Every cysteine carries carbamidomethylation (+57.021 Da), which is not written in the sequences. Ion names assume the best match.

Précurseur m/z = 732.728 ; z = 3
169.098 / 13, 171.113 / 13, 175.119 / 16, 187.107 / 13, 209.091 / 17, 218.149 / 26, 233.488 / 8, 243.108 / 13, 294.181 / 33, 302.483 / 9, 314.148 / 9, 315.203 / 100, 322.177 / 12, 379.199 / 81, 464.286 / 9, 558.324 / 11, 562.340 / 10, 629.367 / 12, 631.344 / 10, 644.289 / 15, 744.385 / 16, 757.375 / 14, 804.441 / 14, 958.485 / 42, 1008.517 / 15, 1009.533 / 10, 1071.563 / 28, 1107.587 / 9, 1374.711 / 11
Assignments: {"y2": 218.149, "y3": 315.203, "y5": 558.324, "y6": 629.367, "y7": 744.385, "y9": 958.485, "y10": 1071.563, "y13": 1374.711, "b2-NH3": 209.091, "b3-NH3": 322.177, "b4-NH3": 379.199, "b6-H2O": 562.340, "b8-H2O": 804.441, "b10-H2O": 1008.517, "b11-H2O": 1107.587, "int. PA": 169.098, "int. IG": 171.113, "int. NQ": 243.108, "int. ANQ": 314.148}
Peptide call: QPIGLANQFGVIDVDAKDPAK, probable, 90%
PTMs: none; Chemical formula: C98H158N26O31; Share of listed intensity explained: 77%; Bonds covered: 8 of 20; Observed mass: 2195.162 Da; Residues whose order the peaks leave open: Q1-Q8, F9-V11, D13-V14, K17-D18, A20-K21

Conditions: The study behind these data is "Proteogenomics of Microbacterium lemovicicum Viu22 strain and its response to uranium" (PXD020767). The sample originates from Microbacterium sp. LEw-1055. Recorded for this sample: strain: Viu22. Enzyme: trypsin. The instrument in this experiment was Q Exactive HF.